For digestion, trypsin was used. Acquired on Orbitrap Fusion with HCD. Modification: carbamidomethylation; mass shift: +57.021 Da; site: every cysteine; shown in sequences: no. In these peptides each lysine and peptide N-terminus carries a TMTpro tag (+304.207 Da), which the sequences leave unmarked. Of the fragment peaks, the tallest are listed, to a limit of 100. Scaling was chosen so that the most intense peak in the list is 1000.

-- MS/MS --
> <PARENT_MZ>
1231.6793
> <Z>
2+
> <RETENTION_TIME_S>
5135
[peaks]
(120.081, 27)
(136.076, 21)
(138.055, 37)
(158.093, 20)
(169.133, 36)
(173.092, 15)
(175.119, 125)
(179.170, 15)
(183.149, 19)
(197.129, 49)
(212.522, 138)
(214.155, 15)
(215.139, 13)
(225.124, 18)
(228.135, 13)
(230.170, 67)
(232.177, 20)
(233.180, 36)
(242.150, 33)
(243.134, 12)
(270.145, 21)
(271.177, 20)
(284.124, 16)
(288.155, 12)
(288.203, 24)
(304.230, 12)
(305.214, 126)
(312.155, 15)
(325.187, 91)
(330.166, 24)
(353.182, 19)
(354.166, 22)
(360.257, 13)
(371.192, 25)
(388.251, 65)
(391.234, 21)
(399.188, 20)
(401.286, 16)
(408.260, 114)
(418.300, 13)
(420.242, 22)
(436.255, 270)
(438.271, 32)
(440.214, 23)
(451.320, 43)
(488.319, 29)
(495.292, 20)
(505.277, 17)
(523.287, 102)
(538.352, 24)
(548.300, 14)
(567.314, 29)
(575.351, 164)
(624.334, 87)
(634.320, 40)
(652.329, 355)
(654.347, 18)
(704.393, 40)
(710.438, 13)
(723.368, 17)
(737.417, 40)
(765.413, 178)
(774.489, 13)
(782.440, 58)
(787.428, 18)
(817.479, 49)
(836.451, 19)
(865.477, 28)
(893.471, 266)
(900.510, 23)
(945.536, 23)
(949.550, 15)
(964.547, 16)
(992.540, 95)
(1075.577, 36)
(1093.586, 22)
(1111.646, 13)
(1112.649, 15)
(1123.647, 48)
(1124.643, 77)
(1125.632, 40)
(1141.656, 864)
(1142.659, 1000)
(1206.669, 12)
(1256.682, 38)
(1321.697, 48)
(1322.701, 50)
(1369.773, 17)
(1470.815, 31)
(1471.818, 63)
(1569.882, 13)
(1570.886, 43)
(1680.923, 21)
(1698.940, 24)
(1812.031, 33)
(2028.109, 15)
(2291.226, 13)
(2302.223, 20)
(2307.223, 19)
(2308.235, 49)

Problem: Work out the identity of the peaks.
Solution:
| m/z | ion |
|---|---|
| 175.119 | y(1) |
| 288.203 | y(2) |
| 401.286 | y(3) |
| 488.319 | y(4) |
| 575.351 | y(5) |
| 704.393 | y(6) |
| 817.479 | y(7) |
| 945.536 | y(8) |
| 1141.656 | y(10) |
| 1256.682 | y(11) |
| 1369.773 | y(12) |
| 1470.815 | y(13) |
| 1569.882 | y(14) |
| 436.255 | b(1) |
| 523.287 | b(2) |
| 652.329 | b(3) |
| 765.413 | b(4) |
| 893.471 | b(5) |
| 992.540 | b(6) |
| 1093.586 | b(7) |
| 1206.669 | b(8) |
| 1321.697 | b(9) |
| 158.093 | y(1)-NH3 |
| 271.177 | y(2)-NH3 |
| 1123.647 | y(10)-H2O |
| 1680.923 | y(15)-NH3 |
| 505.277 | b(2)-H2O |
| 634.320 | b(3)-H2O |
| 1075.577 | b(7)-H2O |
| 408.260 | a(1) |
| 495.292 | a(2) |
| 624.334 | a(3) |
| 737.417 | a(4) |
| 865.477 | a(5) |
| 964.547 | a(6) |
| 169.133 | internal PV-CO |
| 197.129 | internal PV |
| 214.155 | internal LQ-CO |
| 215.139 | internal TL |
| 225.124 | internal EL-H2O |
| 228.135 | internal QV |
| 242.150 | internal LQ |
| 243.134 | internal EL |
| 270.145 | internal SSL-H2O |
| 288.155 | internal SSL |
| 312.155 | internal DPV |
| 325.187 | internal PVQ |
| 330.166 | internal SEL |
| 353.182 | internal ELQ-H2O |
| 371.192 | internal ELQ |
| 438.271 | internal PVQL |
| 440.214 | internal DPVQ |
| 567.314 | internal PVQLE |
| 654.347 | internal PVQLES |
| 305.214 | whole tag |
| 1142.659 | y(10) isotope |
| 1322.701 | b(9) isotope |

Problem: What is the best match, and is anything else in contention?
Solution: MSELQVTLDPVQLESSLLR
Confidence in the match: confident

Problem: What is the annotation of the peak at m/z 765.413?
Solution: The peak at m/z 765.413 belongs to b(4), i.e. the first 4 residues (MSEL), charge 1+.